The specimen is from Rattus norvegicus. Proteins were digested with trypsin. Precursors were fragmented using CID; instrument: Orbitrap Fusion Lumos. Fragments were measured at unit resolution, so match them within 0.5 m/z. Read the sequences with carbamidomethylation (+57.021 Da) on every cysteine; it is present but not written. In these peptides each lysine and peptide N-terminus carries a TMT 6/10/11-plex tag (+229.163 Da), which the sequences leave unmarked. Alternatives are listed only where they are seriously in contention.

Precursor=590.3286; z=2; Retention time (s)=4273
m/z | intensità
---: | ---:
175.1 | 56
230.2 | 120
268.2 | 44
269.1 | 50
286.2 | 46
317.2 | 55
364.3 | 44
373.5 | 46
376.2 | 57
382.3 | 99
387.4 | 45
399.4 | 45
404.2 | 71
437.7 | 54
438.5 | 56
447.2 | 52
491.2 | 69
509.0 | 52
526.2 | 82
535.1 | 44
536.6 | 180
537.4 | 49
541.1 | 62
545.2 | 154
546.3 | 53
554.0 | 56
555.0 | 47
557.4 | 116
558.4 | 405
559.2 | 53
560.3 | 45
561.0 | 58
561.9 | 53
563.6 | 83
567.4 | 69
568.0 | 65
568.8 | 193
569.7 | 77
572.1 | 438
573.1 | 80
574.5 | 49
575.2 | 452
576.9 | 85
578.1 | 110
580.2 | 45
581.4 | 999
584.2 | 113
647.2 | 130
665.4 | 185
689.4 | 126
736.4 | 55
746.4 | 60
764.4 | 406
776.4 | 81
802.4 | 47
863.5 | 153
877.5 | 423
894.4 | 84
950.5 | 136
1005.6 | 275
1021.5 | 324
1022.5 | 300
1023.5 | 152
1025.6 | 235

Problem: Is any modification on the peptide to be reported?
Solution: No, none.

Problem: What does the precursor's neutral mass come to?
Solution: 1178.643 Da, found by subtracting 1.00728 from the m/z and multiplying the difference by 2.

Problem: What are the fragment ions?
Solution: 175.1 is y1, 286.2 is y2-NH3, 317.2 is b1, 376.2 is a2, 404.2 is b2, 491.2 is b3, 581.4 is prec-H2O++, 647.2 is b5-H2O, 665.4 is b5, 689.4 is y6, 736.4 is a6, 746.4 is b6-H2O, 764.4 is b6, 776.4 is y7, 863.5 is y8, 877.5 is b7, 1005.6 is b8

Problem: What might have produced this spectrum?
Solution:
1. SSSSSVLQR, confident, 99%

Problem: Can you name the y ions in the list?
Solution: y1, y6, y7 and y8.

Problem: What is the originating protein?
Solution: 6-phosphofructo-2-kinase/fructose-2,6-bisphosphatase 1 (Pfkfb1, P07953), residues 21 to 29.